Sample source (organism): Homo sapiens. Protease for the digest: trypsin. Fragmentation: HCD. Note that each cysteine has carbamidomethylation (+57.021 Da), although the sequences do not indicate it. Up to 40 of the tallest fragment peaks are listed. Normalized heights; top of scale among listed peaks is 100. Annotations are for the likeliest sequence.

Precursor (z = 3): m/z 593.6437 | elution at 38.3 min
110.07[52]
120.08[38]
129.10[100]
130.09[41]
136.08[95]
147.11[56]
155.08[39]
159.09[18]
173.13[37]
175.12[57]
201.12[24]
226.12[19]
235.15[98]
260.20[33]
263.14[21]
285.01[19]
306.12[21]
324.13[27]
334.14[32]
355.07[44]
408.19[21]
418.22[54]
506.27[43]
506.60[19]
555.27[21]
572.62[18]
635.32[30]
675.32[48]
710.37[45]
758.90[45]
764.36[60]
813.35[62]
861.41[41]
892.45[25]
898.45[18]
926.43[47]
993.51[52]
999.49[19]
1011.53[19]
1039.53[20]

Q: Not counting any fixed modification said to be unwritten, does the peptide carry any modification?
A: No.

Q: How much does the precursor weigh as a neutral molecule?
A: First m/z − 1.00728, then × 3: 1777.909 Da.

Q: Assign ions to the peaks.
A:
  175.12 y1
  506.27 y4
  635.32 y5
  764.36 y6
  892.45 y7
  993.51 y8
  710.37 y13++
  758.90 y14++
  263.14 b2
  235.15 a2
  136.08 imm Y

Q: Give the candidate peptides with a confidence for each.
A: YVPGVGNVTKEEVTMR
Estimated confidence: 0.99
Lower-ranked matches: none close

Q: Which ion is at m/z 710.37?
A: m/z 710.37 corresponds to y13++, i.e. the last 13 residues (GVGNVTKEEVTMR), charge 2+.